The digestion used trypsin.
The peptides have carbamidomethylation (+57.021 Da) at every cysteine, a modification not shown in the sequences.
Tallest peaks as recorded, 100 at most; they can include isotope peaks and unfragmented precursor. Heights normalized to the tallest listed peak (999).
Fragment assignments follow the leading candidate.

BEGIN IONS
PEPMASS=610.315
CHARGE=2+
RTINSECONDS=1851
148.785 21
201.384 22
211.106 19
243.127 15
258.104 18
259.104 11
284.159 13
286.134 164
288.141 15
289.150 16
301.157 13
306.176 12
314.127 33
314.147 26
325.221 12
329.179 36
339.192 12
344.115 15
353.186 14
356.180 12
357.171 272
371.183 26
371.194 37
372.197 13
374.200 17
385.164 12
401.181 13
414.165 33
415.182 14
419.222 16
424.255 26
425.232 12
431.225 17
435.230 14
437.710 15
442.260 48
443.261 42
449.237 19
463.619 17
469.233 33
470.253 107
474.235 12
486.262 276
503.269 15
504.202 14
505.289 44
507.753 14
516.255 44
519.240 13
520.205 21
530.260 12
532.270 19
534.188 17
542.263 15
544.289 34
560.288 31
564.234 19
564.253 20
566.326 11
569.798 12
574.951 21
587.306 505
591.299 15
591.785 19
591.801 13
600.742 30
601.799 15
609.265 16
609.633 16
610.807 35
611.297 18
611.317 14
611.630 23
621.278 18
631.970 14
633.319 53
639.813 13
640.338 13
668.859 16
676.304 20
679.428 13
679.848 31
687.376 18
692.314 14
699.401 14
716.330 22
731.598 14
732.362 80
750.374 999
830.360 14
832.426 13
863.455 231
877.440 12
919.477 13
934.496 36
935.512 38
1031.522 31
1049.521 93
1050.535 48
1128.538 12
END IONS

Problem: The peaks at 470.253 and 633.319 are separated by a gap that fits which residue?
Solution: Observed difference: 163.066. Matching residue: tyrosine (Y). Residue mass: 163.063.

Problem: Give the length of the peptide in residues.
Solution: It has 11 residues.

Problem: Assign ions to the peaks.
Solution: 486.26 y(4), 587.31 y(5) +T, 750.37 y(6) +Y, 863.46 y(7) +I, 934.50 y(8) +A, 1049.52 y(9) +D, 286.13 b(3) +AVD, 357.17 b(4) +A, 470.25 b(5) +I, 633.32 b(6) +Y, 371.19 y(3)-H2O, 469.23 y(4)-NH3, 732.36 y(6)-H2O, 1031.52 y(9)-H2O, 516.26 y(9)-H2O²⁺, 329.18 a(4), 442.26 a(5), 601.80 precursor-NH3²⁺, 449.24 int AIYT, 372.20 y(3)-H2O isotope

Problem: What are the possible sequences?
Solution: AVDAIYTPVDR
Certainty: very high

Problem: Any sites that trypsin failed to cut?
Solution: Zero.

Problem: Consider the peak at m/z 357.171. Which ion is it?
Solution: The peak at m/z 357.171 is assigned to b(4), which represents the first 4 residues (AVDA), charge 1+.

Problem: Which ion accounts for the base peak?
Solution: The identity of the m/z 750.374 peak is y(6): the last 6 residues (YTPVDR), charge 1+.

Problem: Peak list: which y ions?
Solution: y4, y5, y6, y7, y8 and y9.